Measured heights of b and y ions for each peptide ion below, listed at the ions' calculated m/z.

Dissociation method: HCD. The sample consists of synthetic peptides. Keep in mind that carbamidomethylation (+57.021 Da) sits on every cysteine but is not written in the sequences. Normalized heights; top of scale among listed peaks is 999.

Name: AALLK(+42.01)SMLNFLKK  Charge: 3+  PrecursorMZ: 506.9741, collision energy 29
1. [143.08] 350 "b2"
2. [147.11] 110 "y1"
3. [256.17] 170 "b3"
4. [275.21] 110 "y2"
5. [388.29] 80 "y3"
6. [447.27] 30 "y7 2+"
7. [490.78] 180 "y8 2+"
8. [535.36] 80 "y4"
9. [575.84] 939 "y9 2+"
10. [632.38] 889 "y10 2+"
11. [649.40] 200 "y5"
12. [688.92] 999 "y11 2+"
13. [724.44] 330 "y12 2+"
14. [757.43] 30 "b7"
15. [762.49] 220 "y6"
16. [893.53] 150 "y7"
17. [980.56] 500 "y8"
18. [1150.67] 210 "y9"

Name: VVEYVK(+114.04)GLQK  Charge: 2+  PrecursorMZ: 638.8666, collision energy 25
1. [147.11] 200 "y1"
2. [199.14] 549 "b2"
3. [275.17] 100 "y2"
4. [328.19] 250 "b3"
5. [445.28] 360 "y4"
6. [491.25] 170 "b4"
7. [539.80] 350 "y8 2+"
8. [589.33] 190 "y9 2+"
9. [590.32] 90 "b5"
10. [687.41] 420 "y5"
11. [786.48] 350 "y6"
12. [832.46] 90 "b6"
13. [949.55] 500 "y7"
14. [1078.59] 999 "y8"
15. [1130.62] 110 "b9"

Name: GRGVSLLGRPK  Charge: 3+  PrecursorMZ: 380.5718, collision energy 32
1. [147.11] 40 "y1"
2. [214.13] 260 "b2"
3. [229.13] 40 "b5 2+"
4. [244.17] 130 "y2"
5. [271.15] 60 "b3"
6. [285.69] 120 "y5 2+"
7. [342.23] 170 "y6 2+"
8. [370.22] 130 "b4"
9. [400.27] 30 "y3"
10. [448.77] 20 "b9 2+"
11. [457.29] 999 "y4"
12. [570.37] 909 "y5"
13. [683.46] 60 "y6"
14. [770.49] 10 "y7"

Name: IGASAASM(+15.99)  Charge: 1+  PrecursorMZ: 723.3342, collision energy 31
1. [166.05] 390 "y1"
2. [242.15] 160 "b3"
3. [253.09] 999 "y2"
4. [324.12] 569 "y3"
5. [329.18] 160 "b4"
6. [395.16] 280 "y4"
7. [400.22] 320 "b5"
8. [471.26] 220 "b6"
9. [482.19] 120 "y5"
10. [610.25] 120 "y7"

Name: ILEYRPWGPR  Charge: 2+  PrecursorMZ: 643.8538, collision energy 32
1. [175.12] 190 "y1"
2. [227.18] 240 "b2"
3. [272.17] 30 "y2"
4. [329.19] 60 "y3"
5. [356.22] 110 "b3"
6. [466.25] 999 "y7 2+"
7. [530.77] 70 "y8 2+"
8. [587.31] 90 "y9 2+"
9. [612.33] 509 "y5"
10. [675.38] 150 "b5"
11. [958.51] 30 "b7"
12. [1015.54] 80 "b8"
13. [1060.53] 20 "y8"
14. [1112.59] 50 "b9"

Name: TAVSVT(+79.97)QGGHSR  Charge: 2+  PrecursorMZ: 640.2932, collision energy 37
1. [173.09] 999 "b2"
2. [175.12] 130 "y1"
3. [262.15] 90 "y2"
4. [272.16] 200 "b3"
5. [359.19] 100 "b4"
6. [399.21] 60 "y3"
7. [456.23] 250 "y4"
8. [504.72] 50 "y9 2+"
9. [513.25] 529 "y5"
10. [641.31] 400 "y6"
11. [822.33] 30 "y7"
12. [1008.43] 140 "y9"

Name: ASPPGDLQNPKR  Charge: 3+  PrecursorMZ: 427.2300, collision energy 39
1. [159.08] 210 "b2"
2. [175.12] 999 "y1"
3. [200.64] 140 "y3 2+"
4. [303.21] 110 "y2"
5. [321.69] 30 "y5 2+"
6. [378.23] 100 "y6 2+"
7. [400.27] 739 "y3"
8. [435.74] 70 "y7 2+"
9. [464.25] 170 "y8 2+"
10. [512.78] 330 "y9 2+"
11. [514.31] 649 "y4"
12. [642.37] 420 "y5"
13. [755.45] 360 "y6"
14. [870.48] 150 "y7"
15. [927.50] 430 "y8"
16. [1024.55] 80 "y9"

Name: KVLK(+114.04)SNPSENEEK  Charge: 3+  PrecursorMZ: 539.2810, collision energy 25
1. [147.11] 20 "y1"
2. [228.17] 40 "b2"
3. [276.16] 50 "y2"
4. [292.20] 30 "b4 2+"
5. [335.72] 20 "b5 2+"
6. [341.25] 160 "b3"
7. [392.74] 170 "b6 2+"
8. [416.69] 999 "y7 2+"
9. [441.26] 40 "b7 2+"
10. [473.71] 40 "y8 2+"
11. [484.78] 40 "b8 2+"
12. [519.24] 70 "y4"
13. [549.30] 20 "b9 2+"
14. [583.39] 60 "b4"
15. [638.29] 50 "y10 2+"
16. [648.28] 190 "y5"
17. [670.42] 70 "b5"
18. [670.84] 30 "b11 2+"
19. [694.84] 80 "y11 2+"
20. [735.32] 180 "y6"
21. [744.37] 50 "y12 2+"
22. [784.47] 260 "b6"
23. [832.37] 779 "y7"
24. [946.41] 20 "y8"
25. [1033.44] 30 "y9"

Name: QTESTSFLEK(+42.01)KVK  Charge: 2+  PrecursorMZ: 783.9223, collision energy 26
1. [147.11] 729 "y1"
2. [230.11] 799 "b2"
3. [544.38] 340 "y4"
4. [604.85] 500 "y10 2+"
5. [669.37] 470 "y11 2+"
6. [673.42] 310 "y5"
7. [786.51] 839 "y6"
8. [933.58] 310 "y7"
9. [1020.61] 999 "y8"
10. [1121.66] 340 "y9"
11. [1208.69] 809 "y10"
12. [1337.73] 839 "y11"

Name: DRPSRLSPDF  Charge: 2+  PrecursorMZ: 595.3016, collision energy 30
1. [272.14] 67 "b2"
2. [378.17] 67 "y3"
3. [455.25] 67 "b8 2+"
4. [512.76] 599 "b9 2+"
5. [537.79] 999 "y9 2+"
6. [918.47] 133 "y8"

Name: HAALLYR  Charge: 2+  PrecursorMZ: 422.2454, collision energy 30
1. [175.12] 330 "y1"
2. [209.10] 529 "b2"
3. [280.14] 70 "b3"
4. [338.18] 50 "y2"
5. [393.22] 80 "b4"
6. [451.27] 80 "y3"
7. [506.31] 60 "b5"
8. [564.35] 140 "y4"
9. [635.39] 839 "y5"
10. [706.42] 999 "y6"

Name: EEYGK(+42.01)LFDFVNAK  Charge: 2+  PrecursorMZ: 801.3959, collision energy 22
1. [147.11] 70 "y1"
2. [218.15] 110 "y2"
3. [259.09] 190 "b2"
4. [332.19] 320 "y3"
5. [422.16] 90 "b3"
6. [431.26] 130 "y4"
7. [479.18] 40 "b4"
8. [562.31] 70 "y9 2+"
9. [578.33] 180 "y5"
10. [590.82] 80 "y10 2+"
11. [649.28] 270 "b5"
12. [672.35] 839 "y11 2+"
13. [693.36] 450 "y6"
14. [736.87] 30 "y12 2+"
15. [762.37] 210 "b6"
16. [840.43] 969 "y7"
17. [909.44] 90 "b7"
18. [953.51] 999 "y8"
19. [1024.46] 50 "b8"
20. [1123.61] 110 "y9"
21. [1171.53] 30 "b9"
22. [1180.64] 280 "y10"
23. [1270.60] 70 "b10"
24. [1343.70] 120 "y11"
25. [1384.64] 20 "b11"
26. [1455.68] 20 "b12"

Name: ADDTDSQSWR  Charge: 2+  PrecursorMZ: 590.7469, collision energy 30
1. [175.12] 180 "y1"
2. [187.07] 480 "b2"
3. [302.10] 290 "b3"
4. [361.20] 160 "y2"
5. [403.15] 130 "b4"
6. [440.20] 30 "y7 2+"
7. [448.23] 450 "y3"
8. [497.71] 10 "y8 2+"
9. [518.17] 50 "b5"
10. [555.23] 10 "y9 2+"
11. [576.29] 260 "y4"
12. [605.20] 20 "b6"
13. [663.32] 829 "y5"
14. [778.35] 999 "y6"
15. [879.40] 559 "y7"
16. [994.42] 629 "y8"
17. [1109.45] 130 "y9"